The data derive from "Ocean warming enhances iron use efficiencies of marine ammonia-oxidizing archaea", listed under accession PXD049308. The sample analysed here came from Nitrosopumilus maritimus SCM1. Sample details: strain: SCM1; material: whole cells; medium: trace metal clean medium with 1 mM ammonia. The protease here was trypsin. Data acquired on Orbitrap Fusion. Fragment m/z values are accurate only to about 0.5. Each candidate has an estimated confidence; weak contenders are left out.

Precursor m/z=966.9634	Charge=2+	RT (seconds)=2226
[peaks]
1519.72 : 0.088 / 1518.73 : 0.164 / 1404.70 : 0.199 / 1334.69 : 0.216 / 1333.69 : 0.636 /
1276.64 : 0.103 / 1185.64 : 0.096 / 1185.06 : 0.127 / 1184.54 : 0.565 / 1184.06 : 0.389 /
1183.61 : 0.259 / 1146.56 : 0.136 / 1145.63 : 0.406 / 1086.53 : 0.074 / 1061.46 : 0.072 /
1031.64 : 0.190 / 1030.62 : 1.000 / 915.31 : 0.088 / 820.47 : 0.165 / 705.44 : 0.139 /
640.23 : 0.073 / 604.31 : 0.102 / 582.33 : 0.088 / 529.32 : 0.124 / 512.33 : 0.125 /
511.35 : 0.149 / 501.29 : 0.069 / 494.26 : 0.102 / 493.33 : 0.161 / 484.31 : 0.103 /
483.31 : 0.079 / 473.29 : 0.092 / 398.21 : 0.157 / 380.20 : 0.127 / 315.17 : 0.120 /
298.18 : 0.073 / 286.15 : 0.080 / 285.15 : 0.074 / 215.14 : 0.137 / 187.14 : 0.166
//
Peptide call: NNWNEYFIFDTITQK (prob. 0.90)
Mods: none; Formula: C90H125N21O27; Monoisotopic mass: 1931.9054 Da; Backbone bonds with an ion: 4 of 14; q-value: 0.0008; Measured neutral mass: 1931.912 Da; Residues the ladder does not order: N1-W3, E5-F7, I8-F9, D10-K15
Matched peaks:
398.21 → b3-17
483.31 → y8^2
501.29 → a4
511.35 → b4-18
529.32 → b4
640.23 → b5-18
705.44 → y6
1404.70 → y11
1518.73 → y12
1519.72 → y12 isotope